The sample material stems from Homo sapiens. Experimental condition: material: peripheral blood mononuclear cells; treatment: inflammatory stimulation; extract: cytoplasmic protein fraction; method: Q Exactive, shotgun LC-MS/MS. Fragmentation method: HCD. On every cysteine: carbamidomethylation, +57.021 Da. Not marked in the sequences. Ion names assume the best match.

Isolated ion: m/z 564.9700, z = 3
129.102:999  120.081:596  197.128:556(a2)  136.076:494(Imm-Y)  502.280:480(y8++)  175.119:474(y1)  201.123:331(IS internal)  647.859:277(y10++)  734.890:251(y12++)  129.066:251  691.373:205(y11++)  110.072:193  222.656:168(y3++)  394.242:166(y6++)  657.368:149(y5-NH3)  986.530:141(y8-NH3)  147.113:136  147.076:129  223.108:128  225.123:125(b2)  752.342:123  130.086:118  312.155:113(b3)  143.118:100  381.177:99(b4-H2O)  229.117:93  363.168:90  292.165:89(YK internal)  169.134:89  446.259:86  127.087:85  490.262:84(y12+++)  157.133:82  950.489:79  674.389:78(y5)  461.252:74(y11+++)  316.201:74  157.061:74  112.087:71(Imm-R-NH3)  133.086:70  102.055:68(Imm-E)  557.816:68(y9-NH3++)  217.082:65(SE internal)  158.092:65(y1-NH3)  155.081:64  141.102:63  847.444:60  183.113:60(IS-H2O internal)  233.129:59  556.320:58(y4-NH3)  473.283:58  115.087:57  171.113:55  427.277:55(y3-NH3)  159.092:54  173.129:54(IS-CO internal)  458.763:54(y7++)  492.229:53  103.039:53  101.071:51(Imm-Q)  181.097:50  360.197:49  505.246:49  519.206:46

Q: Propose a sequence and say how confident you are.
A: [Gln->pyro-Glu]-QISSYKSEITELRR - high